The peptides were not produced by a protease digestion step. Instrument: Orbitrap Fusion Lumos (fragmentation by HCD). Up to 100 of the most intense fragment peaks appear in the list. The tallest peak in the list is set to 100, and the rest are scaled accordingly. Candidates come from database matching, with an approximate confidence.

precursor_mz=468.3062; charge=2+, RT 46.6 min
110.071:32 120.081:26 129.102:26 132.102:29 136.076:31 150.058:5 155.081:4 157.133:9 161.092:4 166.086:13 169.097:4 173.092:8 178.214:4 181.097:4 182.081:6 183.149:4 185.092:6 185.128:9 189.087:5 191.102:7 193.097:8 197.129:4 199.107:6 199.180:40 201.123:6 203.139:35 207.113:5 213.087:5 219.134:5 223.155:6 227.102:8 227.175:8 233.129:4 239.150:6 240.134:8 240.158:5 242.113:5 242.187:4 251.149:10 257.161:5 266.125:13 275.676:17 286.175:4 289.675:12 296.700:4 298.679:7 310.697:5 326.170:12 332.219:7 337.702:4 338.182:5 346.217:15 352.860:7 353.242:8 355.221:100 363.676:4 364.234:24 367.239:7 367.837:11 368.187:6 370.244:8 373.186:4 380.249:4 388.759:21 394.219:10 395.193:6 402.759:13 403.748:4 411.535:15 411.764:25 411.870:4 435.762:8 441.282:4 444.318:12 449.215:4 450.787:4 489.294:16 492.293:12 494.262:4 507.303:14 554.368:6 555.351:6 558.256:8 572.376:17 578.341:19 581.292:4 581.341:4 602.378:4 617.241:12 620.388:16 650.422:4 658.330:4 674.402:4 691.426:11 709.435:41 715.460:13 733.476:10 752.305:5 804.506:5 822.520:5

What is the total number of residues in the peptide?
A total of 8 residues.

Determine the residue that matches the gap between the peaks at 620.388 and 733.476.
Gap of 113.088 observed, consistent with residue mass 113.084 for leucine or isoleucine (L/I).

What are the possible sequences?
LLHQKIAL
Confidence: firm
Also possible: none in contention

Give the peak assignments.
110.071 -> imm. H, 132.102 -> y1, 185.128 -> y2-H2O, 199.180 -> a2, 203.139 -> y2, 223.155 -> internal-LH-CO, 227.175 -> b2, 242.187 -> internal-KI, 251.149 -> internal-LH, 257.161 -> internal-QK, 266.125 -> internal-HQ, 310.697 -> b5++, 355.221 -> y6++, 364.234 -> b3, 367.239 -> b6++, 370.244 -> internal-QKI, 394.219 -> internal-HQK, 402.759 -> b7++, 411.764 -> y7++, 441.282 -> internal-QKIA, 444.318 -> y4, 492.293 -> b4, 507.303 -> internal-LHQK, 555.351 -> y5-NH3, 572.376 -> y5, 602.378 -> b5-H2O, 620.388 -> b5, 709.435 -> y6, 715.460 -> b6-H2O, 733.476 -> b6, 804.506 -> b7, 822.520 -> y7